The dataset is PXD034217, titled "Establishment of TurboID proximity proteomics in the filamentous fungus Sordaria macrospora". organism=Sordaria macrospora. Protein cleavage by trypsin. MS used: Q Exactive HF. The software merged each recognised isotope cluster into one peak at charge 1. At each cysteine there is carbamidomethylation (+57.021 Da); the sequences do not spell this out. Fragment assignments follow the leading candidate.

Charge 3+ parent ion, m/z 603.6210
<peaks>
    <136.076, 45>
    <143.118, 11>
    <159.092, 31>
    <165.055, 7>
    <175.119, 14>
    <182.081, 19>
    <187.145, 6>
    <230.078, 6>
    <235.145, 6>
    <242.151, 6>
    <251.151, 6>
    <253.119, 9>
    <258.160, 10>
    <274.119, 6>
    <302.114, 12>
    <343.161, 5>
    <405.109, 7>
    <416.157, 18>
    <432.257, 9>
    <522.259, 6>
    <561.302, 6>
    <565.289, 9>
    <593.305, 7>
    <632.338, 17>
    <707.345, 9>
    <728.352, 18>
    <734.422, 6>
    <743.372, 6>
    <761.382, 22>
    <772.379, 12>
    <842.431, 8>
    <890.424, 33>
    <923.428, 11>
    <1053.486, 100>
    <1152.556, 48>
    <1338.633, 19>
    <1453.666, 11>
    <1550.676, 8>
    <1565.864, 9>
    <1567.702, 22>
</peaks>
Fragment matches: 1053.486 y8, 1152.556 y9, 136.076 Y immonium, 890.424 y7, 159.092 W immonium, 761.382 y6, 1567.702 y12, 1338.633 y10, 416.157 int(NDW), 632.338 y5, 175.119 y1, 302.114 int(DW), 1453.666 y11, 432.257 y3, 1550.676 y12-NH3, 230.078 int(ND), 274.119 int(DW-CO), 743.372 y6-H2O, 242.151 b3, 561.302 y4, 343.161 int(LND)
Candidate: AGLNDWVYEEAEKER
Certainty: 0.99
Modifications: none
Molecular formula: C79H117N21O28
Precursor error: +1.9 ppm
Bonds covered: 11 of 14
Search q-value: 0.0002
Source protein: Protein PBDC1 homolog (SMACR_08614, A0A8S8ZHK7)
Location: 140-154
Neutral mass: 1807.841 Da
Residues whose order the peaks leave open: A1-L3, K13-E14